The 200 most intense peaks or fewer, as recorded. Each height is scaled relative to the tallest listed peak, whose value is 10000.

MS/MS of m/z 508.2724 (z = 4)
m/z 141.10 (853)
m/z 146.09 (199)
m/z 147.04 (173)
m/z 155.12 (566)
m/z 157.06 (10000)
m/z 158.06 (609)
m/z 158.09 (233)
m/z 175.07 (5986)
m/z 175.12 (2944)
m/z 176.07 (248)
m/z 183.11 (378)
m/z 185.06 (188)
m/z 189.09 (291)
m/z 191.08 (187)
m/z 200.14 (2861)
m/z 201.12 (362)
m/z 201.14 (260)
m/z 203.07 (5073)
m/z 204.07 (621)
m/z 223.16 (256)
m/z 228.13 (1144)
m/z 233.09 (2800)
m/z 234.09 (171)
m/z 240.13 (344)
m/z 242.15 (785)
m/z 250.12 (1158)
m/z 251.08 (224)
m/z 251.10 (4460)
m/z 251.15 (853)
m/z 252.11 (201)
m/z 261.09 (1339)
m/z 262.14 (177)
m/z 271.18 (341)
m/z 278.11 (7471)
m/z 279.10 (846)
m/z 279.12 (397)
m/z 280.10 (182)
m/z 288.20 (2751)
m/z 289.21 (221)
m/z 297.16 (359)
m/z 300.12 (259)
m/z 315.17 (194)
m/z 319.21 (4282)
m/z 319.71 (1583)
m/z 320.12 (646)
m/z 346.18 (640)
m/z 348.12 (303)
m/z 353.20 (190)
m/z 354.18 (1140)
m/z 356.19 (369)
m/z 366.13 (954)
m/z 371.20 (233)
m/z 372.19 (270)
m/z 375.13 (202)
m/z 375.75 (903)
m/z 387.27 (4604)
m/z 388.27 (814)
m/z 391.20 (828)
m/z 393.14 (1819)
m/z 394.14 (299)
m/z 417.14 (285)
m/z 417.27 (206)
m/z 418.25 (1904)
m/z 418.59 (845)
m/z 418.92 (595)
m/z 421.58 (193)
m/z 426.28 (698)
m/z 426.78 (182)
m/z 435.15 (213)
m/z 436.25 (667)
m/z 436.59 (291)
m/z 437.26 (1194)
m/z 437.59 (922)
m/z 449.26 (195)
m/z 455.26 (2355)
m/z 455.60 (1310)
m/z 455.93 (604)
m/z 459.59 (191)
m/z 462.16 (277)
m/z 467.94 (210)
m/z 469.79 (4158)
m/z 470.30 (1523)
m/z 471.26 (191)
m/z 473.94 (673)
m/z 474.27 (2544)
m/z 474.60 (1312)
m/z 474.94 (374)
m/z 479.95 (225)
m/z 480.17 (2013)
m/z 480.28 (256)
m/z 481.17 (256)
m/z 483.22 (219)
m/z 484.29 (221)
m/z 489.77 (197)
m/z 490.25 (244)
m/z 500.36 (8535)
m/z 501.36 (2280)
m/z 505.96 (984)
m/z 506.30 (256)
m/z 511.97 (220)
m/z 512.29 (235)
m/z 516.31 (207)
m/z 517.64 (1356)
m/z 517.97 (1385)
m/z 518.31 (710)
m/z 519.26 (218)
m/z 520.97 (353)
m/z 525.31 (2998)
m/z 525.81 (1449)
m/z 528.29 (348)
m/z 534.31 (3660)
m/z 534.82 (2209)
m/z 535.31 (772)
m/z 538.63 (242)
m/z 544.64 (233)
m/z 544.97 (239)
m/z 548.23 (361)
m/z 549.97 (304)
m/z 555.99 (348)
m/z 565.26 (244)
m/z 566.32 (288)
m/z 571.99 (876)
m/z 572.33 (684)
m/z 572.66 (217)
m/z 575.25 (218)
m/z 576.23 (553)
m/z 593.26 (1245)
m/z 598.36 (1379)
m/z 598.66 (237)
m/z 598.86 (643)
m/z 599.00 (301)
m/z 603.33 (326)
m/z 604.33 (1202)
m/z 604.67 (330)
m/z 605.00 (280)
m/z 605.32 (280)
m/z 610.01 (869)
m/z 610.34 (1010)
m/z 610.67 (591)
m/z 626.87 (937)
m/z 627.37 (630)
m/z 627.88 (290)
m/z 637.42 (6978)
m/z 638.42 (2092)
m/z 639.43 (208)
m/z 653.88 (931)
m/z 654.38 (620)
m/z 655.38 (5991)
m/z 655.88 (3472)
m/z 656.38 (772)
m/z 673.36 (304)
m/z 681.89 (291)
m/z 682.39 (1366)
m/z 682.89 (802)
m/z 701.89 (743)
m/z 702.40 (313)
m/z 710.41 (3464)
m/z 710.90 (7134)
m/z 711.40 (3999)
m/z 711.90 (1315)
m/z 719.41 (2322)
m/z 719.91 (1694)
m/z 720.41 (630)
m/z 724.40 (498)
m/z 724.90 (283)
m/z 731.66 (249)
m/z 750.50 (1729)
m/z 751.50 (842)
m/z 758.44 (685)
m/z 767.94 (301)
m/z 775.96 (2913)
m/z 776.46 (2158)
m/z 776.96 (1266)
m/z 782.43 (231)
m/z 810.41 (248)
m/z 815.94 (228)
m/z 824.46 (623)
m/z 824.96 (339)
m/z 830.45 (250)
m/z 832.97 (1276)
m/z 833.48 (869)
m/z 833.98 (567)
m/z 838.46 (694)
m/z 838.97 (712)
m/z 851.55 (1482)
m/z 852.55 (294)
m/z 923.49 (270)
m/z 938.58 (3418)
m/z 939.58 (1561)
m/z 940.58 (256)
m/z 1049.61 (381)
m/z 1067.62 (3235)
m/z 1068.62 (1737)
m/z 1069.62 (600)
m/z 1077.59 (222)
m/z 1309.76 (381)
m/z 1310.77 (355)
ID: SDYNIQK[+114.0429]ESTLHLVLR, probability 99%
Calculated mass: 2029.0593 Da
Precursor mass error: +0.6 ppm
Peptide ends: one end was not made by the enzyme
Assigned peaks: 158.09 (y1-17) | 175.07 (a2) | 175.12 (y1) | 176.07 (a2 M+1) | 185.06 (b2-18) | 189.09 (int(ST)) | 200.14 (int(NI-28)) | 201.14 (int(NI-28) M+1) | 203.07 (b2) | 204.07 (b2 M+1) | 223.16 (int(LH-28)) | 228.13 (int(NI)) | 242.15 (int(IQ)) | 250.12 (int(YN-28)) | 251.10 (int(DY-28)) | 251.15 (int(LH)) | 252.11 (int(DY-28) M+1) | 271.18 (y2-17) | 278.11 (int(YN)) | 279.10 (int(DY)) | 280.10 (int(DY) M+1) | 288.20 (y2) | 289.21 (y2 M+1) | 319.21 (y5^2+) | 319.71 (y5^2+ M+1) | 348.12 (b3-18) | 354.18 (int(K[+114.0429]E-18)) | 356.19 (int(NIQ)) | 366.13 (b3) | 371.20 (int(QK[+114.0429])) | 372.19 (int(K[+114.0429]E)) | 375.75 (y6^2+) | 387.27 (y3) | 388.27 (y3 M+1) | 391.20 (int(YNI)) | 393.14 (int(DYN)) | 394.14 (int(DYN) M+1) | 417.27 (y7-18^2+) | 426.28 (y7^2+) | 426.78 (y7^2+ M+1) | 437.26 (y10^3+) | 437.59 (y10^3+ M+1) | 462.16 (b4-18) | 469.79 (y8^2+) | 470.30 (y8^2+ M+1) | 479.95 (y11^3+) | 480.17 (b4) | 480.28 (y11^3+ M+1) | 484.29 (int(IQK[+114.0429])) | 500.36 (y4) | 501.36 (y4 M+1) | 517.64 (y12^3+) | 517.97 (y12^3+ M+1) | 518.31 (y12^3+ M+2) | 519.26 (int(YNIQ)) | 525.31 (y9-18^2+) | 525.81 (y9-18^2+ M+1) | 534.31 (y9^2+) | 534.82 (y9^2+ M+1) | 565.26 (a5) | 575.25 (b5-18) | 576.23 (b5-17) | 593.26 (b5) | 610.01 (y14^3+) | 610.34 (y14^3+ M+1) | 610.67 (y14^3+ M+2) | 637.42 (y5) | 638.42 (y5 M+1) | 639.43 (y5 M+2) | 655.38 (y10^2+) | 655.88 (y10^2+ M+1) | 656.38 (y10^2+ M+2) | 710.41 (y11-18^2+) | 710.90 (y11-17^2+) | 711.40 (y11-17^2+ M+1) | 719.41 (y11^2+) | 719.91 (y11^2+ M+1) | 720.41 (y11^2+ M+2) | 750.50 (y6) | 751.50 (y6 M+1) | 775.96 (y12^2+) | 776.46 (y12^2+ M+1) | 776.96 (y12^2+ M+2) | 824.46 (y13-17^2+) | 824.96 (y13-17^2+ M+1) | 832.97 (y13^2+) | 833.48 (y13^2+ M+1) | 833.98 (y13^2+ M+2) | 851.55 (y7) | 852.55 (y7 M+1) | 938.58 (y8) | 939.58 (y8 M+1) | 940.58 (y8 M+2) | 1049.61 (y9-18) | 1067.62 (y9) | 1068.62 (y9 M+1) | 1069.62 (y9 M+2) | 1309.76 (y10) | 1310.77 (y10 M+1)

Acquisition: The sample was prepared from Mus musculus. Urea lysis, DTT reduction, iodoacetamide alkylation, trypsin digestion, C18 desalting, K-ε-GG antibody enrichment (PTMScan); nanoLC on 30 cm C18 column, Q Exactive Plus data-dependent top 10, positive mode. The proteins had been digested by trypsin. Ion dissociation was performed by HCD.